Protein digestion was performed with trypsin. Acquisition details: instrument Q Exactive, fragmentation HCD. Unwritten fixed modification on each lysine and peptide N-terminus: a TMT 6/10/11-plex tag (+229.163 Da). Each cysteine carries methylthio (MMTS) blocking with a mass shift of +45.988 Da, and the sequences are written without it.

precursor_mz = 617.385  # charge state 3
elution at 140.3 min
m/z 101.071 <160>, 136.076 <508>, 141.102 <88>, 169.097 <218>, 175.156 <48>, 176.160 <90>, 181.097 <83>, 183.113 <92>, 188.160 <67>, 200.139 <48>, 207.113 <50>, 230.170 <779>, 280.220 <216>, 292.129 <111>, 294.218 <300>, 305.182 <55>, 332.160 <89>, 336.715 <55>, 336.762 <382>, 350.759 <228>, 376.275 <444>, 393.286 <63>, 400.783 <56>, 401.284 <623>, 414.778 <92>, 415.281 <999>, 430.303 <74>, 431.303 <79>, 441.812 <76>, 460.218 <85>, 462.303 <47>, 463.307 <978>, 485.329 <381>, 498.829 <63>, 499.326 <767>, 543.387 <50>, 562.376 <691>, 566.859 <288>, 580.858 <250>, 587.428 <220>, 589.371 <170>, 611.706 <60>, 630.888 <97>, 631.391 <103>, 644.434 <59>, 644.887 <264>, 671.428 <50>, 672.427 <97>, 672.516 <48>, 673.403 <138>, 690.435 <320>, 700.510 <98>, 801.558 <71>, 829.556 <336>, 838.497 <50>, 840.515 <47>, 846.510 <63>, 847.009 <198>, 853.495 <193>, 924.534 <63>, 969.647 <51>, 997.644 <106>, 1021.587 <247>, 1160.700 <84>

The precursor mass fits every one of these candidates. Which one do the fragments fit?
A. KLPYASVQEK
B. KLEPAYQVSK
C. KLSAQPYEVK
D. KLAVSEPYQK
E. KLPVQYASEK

Chosen: B (KLEPAYQVSK). For the b and y ions, the match counts are 6 for A, 18 for B, 5 for C, 5 for D and 6 for E.

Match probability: 99%
Fragment ions: y1 = 376.275, y2 = 463.307, y3 = 562.376, y4 = 690.435, y5 = 853.495, y6 = 924.534, y7 = 1021.587, b1 = 587.428, b1++ = 294.218, b2 = 700.510, b2++ = 350.759, b3 = 829.556, b3++ = 415.281, b5 = 997.644, b5++ = 499.326, b6 = 1160.700, b6++ = 580.858, b7++ = 644.887, y4-H2O = 672.427, y4-NH3 = 673.403, y4-H2O++ = 336.715, a2 = 672.516, a3 = 801.558, a5 = 969.647, precursor-NH3+++ = 611.706, internal-PA-CO = 141.102, internal-PA = 169.097, internal-YQ = 292.129, internal-PAY = 332.160, internal-PAYQ = 460.218, imm(Q) = 101.071, imm(Y) = 136.076, cleaved tag = 230.170